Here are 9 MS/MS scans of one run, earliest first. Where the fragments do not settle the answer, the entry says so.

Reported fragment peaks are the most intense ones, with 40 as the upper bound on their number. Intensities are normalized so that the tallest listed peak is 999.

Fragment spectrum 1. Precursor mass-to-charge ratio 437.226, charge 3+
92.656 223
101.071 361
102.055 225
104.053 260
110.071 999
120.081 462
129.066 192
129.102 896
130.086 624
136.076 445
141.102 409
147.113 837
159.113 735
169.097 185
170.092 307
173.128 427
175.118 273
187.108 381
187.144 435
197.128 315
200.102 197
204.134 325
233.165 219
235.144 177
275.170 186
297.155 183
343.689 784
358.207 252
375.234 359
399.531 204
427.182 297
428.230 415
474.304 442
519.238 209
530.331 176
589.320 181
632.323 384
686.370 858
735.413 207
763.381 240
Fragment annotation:
| m/z | ion |
|---|---|
| 101.071 | Q immonium |
| 110.071 | H immonium |
| 120.081 | F immonium |
| 129.102 | y1-18 |
| 130.086 | y1-17 |
| 147.113 | y1 |
| 297.155 | internal PAQ |
| 358.207 | y3 |
| 399.531 | y12(3+) |
Assignment: LPAQFGGGHSPNK (prob. 60%)
Neutral mass: 1308.656 Da

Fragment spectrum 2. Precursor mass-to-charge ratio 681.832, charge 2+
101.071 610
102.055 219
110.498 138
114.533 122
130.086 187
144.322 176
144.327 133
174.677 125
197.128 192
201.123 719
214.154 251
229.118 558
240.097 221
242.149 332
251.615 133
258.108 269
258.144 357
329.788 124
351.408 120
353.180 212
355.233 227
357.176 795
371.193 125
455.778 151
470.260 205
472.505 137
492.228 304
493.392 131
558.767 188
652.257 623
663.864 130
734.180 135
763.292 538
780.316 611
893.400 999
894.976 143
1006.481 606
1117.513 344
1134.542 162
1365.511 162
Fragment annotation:
| m/z | ion |
|---|---|
| 101.071 | Q immonium |
| 102.055 | E immonium |
| 130.086 | y1-17 |
| 201.123 | a2 |
| 214.154 | internal QL-28 |
| 229.118 | b2 |
| 240.097 | internal EQ-18 |
| 242.149 | internal QL |
| 258.108 | internal EQ |
| 258.144 | y2-18 |
| 353.180 | internal EQL-18 |
| 355.233 | internal QLL |
| 357.176 | b3 |
| 371.193 | internal EQL |
| 470.260 | b4 |
| 492.228 | y4 |
| 558.767 | y9-18(2+) |
| 652.257 | y5 |
| 763.292 | y6-17 |
| 780.316 | y6 |
| 893.400 | y7 |
| 1006.481 | y8 |
| 1117.513 | y9-17 |
| 1134.542 | y9 |
Assignment: VEQLLQC(cam)SEEK (prob. 99%)
Formula: C56H95N15O22S; Explained intensity: 81%; From protein: Periplakin (PPL, A0A671V0I1); Neutral mass: 1361.649 Da

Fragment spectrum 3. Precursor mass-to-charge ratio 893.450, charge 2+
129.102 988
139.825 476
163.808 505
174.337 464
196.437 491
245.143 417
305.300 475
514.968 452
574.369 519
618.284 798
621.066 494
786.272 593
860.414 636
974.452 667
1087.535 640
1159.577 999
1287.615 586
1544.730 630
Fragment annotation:
| m/z | ion |
|---|---|
| 618.284 | y6 |
| 860.414 | y8 |
| 974.452 | y9 |
| 1087.535 | y10 |
| 1287.615 | y12 |
| 1544.730 | y14 |
Assignment: KLEQEALNLEGAEEGR (prob. 90%)
Formula: C74H124N22O29; Explained intensity: 37%; From protein: Myosin-9 (MYH9, A0A671YDP7); Neutral mass: 1784.885 Da

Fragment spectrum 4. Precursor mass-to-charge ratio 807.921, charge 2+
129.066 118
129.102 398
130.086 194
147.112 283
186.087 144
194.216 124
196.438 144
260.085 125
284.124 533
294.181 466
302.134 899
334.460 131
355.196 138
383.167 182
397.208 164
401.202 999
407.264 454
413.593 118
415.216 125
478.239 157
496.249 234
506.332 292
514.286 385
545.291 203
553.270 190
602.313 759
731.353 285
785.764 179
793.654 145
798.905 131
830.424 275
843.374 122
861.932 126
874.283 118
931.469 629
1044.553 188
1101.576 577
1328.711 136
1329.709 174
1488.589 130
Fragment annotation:
| m/z | ion |
|---|---|
| 129.066 | b2 |
| 129.102 | y1-18 |
| 130.086 | y1-17 |
| 147.112 | y1 |
| 186.087 | b3 |
| 284.124 | internal EGP |
| 302.134 | internal TEA |
| 383.167 | b6-18 |
| 496.249 | b7-18 |
| 545.291 | y5 |
| 553.270 | b8-18 |
| 602.313 | y6 |
| 731.353 | y7 |
| 830.424 | y8 |
| 931.469 | y9 |
| 1044.553 | y10 |
| 1101.576 | y11 |
| 1328.711 | y14 |
| 1329.709 | y14 M+1 |
Assignment: GAGTGGLGLTVEGPTEAK (prob. 99%)
Formula: C68H115N19O26; Explained intensity: 57%; From protein: Filamin B (FLNB, A0A671XTP3); Neutral mass: 1613.827 Da

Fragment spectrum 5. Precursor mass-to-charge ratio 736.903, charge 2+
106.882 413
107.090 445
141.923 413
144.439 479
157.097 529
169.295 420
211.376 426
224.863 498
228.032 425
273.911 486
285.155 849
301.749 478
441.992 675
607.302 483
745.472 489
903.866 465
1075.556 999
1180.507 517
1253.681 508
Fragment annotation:
| m/z | ion |
|---|---|
| 157.097 | b2 |
| 285.155 | b3 |
| 1075.556 | y10 |
Assignment: GVQLPLTSLSQDSK (prob. 60%)
Neutral mass: 1471.791 Da

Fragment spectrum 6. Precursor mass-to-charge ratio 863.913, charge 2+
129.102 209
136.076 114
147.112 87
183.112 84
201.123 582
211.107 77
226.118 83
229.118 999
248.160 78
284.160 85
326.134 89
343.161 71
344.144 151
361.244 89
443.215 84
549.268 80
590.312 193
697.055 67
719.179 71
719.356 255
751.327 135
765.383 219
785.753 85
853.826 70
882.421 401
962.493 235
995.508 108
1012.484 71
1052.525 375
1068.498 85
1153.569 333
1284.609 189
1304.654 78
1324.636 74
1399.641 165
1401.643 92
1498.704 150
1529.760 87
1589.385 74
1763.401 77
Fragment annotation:
| m/z | ion |
|---|---|
| 129.102 | y1-18 |
| 136.076 | Y immonium |
| 147.112 | y1 |
| 201.123 | a2 |
| 211.107 | b2-18 |
| 229.118 | b2 |
| 248.160 | y2 |
| 326.134 | internal EVD-18 |
| 343.161 | internal NDL |
| 344.144 | internal EVD |
| 361.244 | y3 |
| 443.215 | b4 |
| 590.312 | y5 |
| 719.356 | y6 |
| 882.421 | y7 |
| 995.508 | y8 |
| 1052.525 | y9 |
| 1153.569 | y10 |
| 1284.609 | y11 |
| 1399.641 | y12 |
| 1498.704 | y13 |
Assignment: VEVDMTGLYENDLTK (prob. 99%)
Formula: C74H119N17O28S; Explained intensity: 72%; From protein: Plastin-3 (LOC115568982, A0A671WPF7); Neutral mass: 1725.811 Da

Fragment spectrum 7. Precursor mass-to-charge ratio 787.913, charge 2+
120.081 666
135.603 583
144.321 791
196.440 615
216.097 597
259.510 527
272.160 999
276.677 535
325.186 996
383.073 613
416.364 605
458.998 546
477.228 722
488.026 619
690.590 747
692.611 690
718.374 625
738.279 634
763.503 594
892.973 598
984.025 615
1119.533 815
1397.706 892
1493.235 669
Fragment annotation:
| m/z | ion |
|---|---|
| 272.160 | b3 |
| 325.186 | b4-18 |
| 477.228 | y4 |
| 718.374 | y6 |
| 1119.533 | y9 |
Assignment: SAIALSQWIQENSK (prob. 90%)
Formula: C69H111N19O23; Explained intensity: 26%; From protein: RNA helicase (IFIH1, A0A671XWD1); Neutral mass: 1573.811 Da

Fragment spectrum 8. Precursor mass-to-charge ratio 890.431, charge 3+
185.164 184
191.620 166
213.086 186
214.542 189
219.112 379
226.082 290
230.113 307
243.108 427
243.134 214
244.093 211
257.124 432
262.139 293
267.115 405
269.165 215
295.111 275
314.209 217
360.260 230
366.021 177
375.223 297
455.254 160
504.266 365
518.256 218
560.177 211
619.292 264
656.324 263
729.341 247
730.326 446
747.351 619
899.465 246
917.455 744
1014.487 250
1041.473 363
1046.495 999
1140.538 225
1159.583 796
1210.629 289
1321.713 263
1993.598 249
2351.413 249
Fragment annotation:
| m/z | ion |
|---|---|
| 230.113 | internal TQ |
| 243.108 | internal NQ |
| 243.134 | internal EL |
| 244.093 | internal QD |
| 257.124 | internal QQ |
| 262.139 | y2 |
| 267.115 | a2 |
| 295.111 | b2 |
| 375.223 | y3 |
| 504.266 | y4 |
| 619.292 | y5 |
| 729.341 | y6-18 |
| 730.326 | y6-17 |
| 747.351 | y6 |
| 917.455 | y8 |
| 1041.473 | b8 |
| 1046.495 | y9 |
| 1140.538 | b9 |
| 1159.583 | y10 |
Assignment: YMTQQFELVNQQLEGIQDEIDK (prob. 99%)
Formula: C116H181N29O41S; Explained intensity: 63%; From protein: Rapunzel 5 (rpz5, A0A671W2N1); Neutral mass: 2668.271 Da

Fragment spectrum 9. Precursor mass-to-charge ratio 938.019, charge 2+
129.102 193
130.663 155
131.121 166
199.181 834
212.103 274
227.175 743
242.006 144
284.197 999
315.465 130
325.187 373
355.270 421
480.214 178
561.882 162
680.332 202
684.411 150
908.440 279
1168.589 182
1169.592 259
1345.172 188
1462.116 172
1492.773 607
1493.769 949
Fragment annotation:
| m/z | ion |
|---|---|
| 129.102 | y1-18 |
| 199.181 | a2 |
| 212.103 | internal PN |
| 227.175 | b2 |
| 284.197 | b3 |
| 325.187 | internal PNL |
| 480.214 | y4 |
| 680.332 | y6 |
| 684.411 | internal PNLFLV |
| 908.440 | y8 |
| 1168.589 | y10 |
| 1169.592 | y10 M+1 |
| 1492.773 | y13 |
| 1493.769 | y13 M+1 |
Assignment: LLGVPNLFLVETVDSMK (prob. 90%)
Formula: C86H143N19O25S; Explained intensity: 80%; From protein: Pyridoxal phosphate homeostasis protein (PLPBP, A0A671TTM1); Neutral mass: 1874.023 Da

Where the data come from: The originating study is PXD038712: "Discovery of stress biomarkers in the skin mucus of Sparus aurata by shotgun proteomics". The biological material was derived from Sparus aurata. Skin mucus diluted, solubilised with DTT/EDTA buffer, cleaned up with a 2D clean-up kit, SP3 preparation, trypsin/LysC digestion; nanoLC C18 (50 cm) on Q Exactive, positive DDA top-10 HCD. Experimental condition: material: skin mucus; treatment: hypoxia. The proteins had been digested by trypsin. The experiment used Q Exactive as its mass spectrometer.